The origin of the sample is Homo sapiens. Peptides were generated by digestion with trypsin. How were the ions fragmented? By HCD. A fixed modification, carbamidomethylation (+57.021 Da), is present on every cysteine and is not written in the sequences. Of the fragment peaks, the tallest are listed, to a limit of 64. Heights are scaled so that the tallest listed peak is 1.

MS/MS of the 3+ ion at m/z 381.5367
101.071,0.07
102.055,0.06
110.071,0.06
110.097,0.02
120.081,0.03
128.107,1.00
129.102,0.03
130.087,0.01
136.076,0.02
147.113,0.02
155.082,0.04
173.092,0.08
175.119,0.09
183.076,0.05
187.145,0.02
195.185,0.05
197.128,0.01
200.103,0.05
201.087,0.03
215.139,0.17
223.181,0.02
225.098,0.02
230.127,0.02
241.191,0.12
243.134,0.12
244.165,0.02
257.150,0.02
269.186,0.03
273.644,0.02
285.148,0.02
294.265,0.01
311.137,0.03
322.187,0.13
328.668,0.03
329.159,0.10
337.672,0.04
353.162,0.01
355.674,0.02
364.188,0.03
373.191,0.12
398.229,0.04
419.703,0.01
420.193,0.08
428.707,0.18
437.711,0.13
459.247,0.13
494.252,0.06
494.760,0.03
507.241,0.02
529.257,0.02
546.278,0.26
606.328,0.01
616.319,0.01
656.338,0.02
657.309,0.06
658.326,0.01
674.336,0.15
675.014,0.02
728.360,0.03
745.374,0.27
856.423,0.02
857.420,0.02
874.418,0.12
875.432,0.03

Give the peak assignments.
175.119: y1 +R, 322.187: y2 +F, 459.247: y3 +H, 230.127: y3++, 546.278: y4 +S, 273.644: y4++, 674.336: y5 +Q, 337.672: y5++, 745.374: y6 +A, 373.191: y6++, 874.418: y7 +E, 437.711: y7++, 494.252: y8++ +L, 269.186: b2 +[+42.0106]-LL, 398.229: b3 +E, 529.257: y4-NH3, 657.309: y5-NH3, 328.668: y5-H2O++, 329.159: y5-NH3++, 364.188: y6-H2O++, 428.707: y7-H2O++, 128.107: a1, 241.191: a2, 173.092: internal-EA-CO, 183.076: internal-EA-H2O, 200.103: internal-AQ, 201.087: internal-EA, 215.139: internal-LE-CO, 225.098: internal-SH, 243.134: internal-LE, 101.071: immonium Q, 102.055: immonium E, 110.071: immonium H, 120.081: immonium F

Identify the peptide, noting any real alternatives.
[+42.0106]-LLEAQSHFR (confident, 99%)

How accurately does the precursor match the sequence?
Since the calculated m/z is 381.5366, the error works out to +0.2 ppm.